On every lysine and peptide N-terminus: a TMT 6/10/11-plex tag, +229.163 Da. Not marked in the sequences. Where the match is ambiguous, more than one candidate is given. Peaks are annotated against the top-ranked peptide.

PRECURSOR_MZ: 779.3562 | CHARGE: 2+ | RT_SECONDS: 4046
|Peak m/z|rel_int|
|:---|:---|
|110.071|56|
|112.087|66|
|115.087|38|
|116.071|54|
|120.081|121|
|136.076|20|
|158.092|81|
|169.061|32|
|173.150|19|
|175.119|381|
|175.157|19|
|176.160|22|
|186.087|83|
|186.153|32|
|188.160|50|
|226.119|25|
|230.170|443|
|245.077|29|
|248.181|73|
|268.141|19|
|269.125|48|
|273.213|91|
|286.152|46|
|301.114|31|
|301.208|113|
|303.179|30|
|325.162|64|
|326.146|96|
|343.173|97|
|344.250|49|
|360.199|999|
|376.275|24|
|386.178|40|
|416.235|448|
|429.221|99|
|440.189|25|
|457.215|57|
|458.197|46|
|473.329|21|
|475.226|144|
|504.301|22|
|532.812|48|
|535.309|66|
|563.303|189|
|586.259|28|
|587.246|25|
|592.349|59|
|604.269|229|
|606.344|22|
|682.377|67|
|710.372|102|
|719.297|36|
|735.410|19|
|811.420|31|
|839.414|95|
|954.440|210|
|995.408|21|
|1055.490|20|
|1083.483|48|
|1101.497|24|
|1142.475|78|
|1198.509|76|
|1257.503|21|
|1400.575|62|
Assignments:
| m/z | ion |
|---|---|
| 112.087 | imm. R-NH3 |
| 120.081 | imm. F |
| 158.092 | y1-NH3 |
| 175.119 | y1 |
| 186.087 | int(GQ) |
| 230.170 | cleaved tag |
| 245.077 | int(ED) |
| 273.213 | a1 |
| 286.152 | y2-NH3 |
| 301.114 | int(N(deam)GQ) |
| 301.208 | b1 |
| 303.179 | y2 |
| 343.173 | y3-NH3 |
| 360.199 | y3 |
| 416.235 | b2 |
| 457.215 | y4-H2O |
| 458.197 | y4-NH3 |
| 475.226 | y4 |
| 535.309 | a3 |
| 563.303 | b3 |
| 586.259 | y5-H2O |
| 587.246 | y5-NH3 |
| 604.269 | y5 |
| 682.377 | a4 |
| 710.372 | b4 |
| 719.297 | y6 |
| 811.420 | a5 |
| 839.414 | b5 |
| 954.440 | b6 |
| 995.408 | y8 |
| 1055.490 | a7 |
| 1083.483 | b7 |
| 1142.475 | y9 |
| 1198.509 | b8 |
| 1257.503 | y10 |
Proposed peptides:
1. ADFFEDEN(deam)GQR: 0.99
Modified residues: deamidation on N8; Elemental formula: C64[13C]4H97N16[15N]O25; Bonds covered: 10 of 10; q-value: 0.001; Taxon: Homo sapiens; Observed mass: 1556.698 Da

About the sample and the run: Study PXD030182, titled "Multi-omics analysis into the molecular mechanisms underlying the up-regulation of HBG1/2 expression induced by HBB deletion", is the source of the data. Sample from Homo sapiens. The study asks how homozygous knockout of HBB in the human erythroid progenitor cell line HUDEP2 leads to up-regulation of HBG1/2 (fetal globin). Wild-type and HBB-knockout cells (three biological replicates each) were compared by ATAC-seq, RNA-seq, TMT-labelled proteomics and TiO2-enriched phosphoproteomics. Proteins were proteolysed with trypsin. Setup: LTQ Orbitrap, HCD.